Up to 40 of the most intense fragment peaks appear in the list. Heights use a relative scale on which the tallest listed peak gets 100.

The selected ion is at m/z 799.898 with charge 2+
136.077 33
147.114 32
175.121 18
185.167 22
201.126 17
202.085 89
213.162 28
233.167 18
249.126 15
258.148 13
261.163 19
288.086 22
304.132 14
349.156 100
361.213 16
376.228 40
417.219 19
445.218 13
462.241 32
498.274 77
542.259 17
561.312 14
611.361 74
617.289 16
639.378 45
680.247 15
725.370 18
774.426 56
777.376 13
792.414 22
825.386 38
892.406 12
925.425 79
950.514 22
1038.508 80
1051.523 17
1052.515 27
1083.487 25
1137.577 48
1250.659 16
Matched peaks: 136.077 imm. Y; 147.114 y1; 185.167 int(LV-CO); 202.085 b2; 213.162 int(LV); 233.167 int(FL-CO); 261.163 int(FL); 349.156 b3; 361.213 y3; 445.218 b4-NH3; 462.241 b4; 498.274 y4; 561.312 b5; 611.361 y5; 774.426 y6; 825.386 b7; 925.425 y7; 1038.508 y8; 1137.577 y9; 1250.659 y10
Best candidate: SNFLVLC[+47.9847]YLHDVK
Estimated confidence: probable
Runners-up: none in contention
Mods: trioxidation on C7; Formula: C72H111N17O22S; Calculated monoisotopic mass: 1597.7810 Da; Matched intensity: 68%; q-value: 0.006; Precursor neutral mass: 1597.781 Da

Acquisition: Sample origin: Sus scrofa. Sample details: material: small intestinal submucosa; treatment: decellularized (commercial). The proteins were cleaved with trypsin. Instrument of acquisition: Orbitrap Fusion.